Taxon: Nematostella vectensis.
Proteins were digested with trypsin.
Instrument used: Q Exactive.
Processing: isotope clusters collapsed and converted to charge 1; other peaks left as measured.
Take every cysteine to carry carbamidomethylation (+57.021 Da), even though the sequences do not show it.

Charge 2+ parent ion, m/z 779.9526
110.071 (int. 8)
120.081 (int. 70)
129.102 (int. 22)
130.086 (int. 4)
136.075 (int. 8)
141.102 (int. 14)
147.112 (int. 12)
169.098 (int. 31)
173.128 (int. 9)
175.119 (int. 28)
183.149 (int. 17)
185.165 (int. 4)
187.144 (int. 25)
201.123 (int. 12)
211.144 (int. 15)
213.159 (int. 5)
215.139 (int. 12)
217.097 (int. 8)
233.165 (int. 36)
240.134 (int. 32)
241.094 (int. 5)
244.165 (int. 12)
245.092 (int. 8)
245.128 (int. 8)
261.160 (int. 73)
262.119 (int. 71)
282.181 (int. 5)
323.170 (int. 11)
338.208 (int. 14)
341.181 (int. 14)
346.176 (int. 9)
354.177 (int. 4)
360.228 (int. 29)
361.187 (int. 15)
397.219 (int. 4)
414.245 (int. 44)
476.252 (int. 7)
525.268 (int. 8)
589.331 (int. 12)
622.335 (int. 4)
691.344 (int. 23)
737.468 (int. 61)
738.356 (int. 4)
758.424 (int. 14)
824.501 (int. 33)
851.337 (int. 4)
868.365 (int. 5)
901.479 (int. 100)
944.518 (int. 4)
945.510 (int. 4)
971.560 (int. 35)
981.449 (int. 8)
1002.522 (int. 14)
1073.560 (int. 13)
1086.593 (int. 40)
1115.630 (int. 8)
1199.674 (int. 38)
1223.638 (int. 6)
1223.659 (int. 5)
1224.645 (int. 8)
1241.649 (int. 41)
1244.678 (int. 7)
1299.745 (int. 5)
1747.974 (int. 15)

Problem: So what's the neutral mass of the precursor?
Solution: 1557.891 Da, calculated as (m/z − 1.00728) × 2.

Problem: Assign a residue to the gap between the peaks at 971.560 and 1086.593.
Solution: A difference of 115.033 is observed; it matches aspartate (D), residue mass 115.027.

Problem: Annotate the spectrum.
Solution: y1 175.119 | y4 414.245 | y7 737.468 | y8 824.501 | y9 971.560 | y10 1086.593 | y11 1199.674 | b2 261.160 | b3 360.228 | y4-NH3 397.219 | b8-H2O 901.479 | a2 233.165 | int PA-CO 141.102 | int PA 169.098 | int PL-CO 183.149 | int LV-CO 185.165 | int PL 211.144 | int LV 213.159 | int PAA 240.134 | int IPA 282.181 | imm(F) 120.081

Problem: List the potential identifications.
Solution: FLVLDFSPLIPAAR
Reliability: confident, 99%
Runners-up: -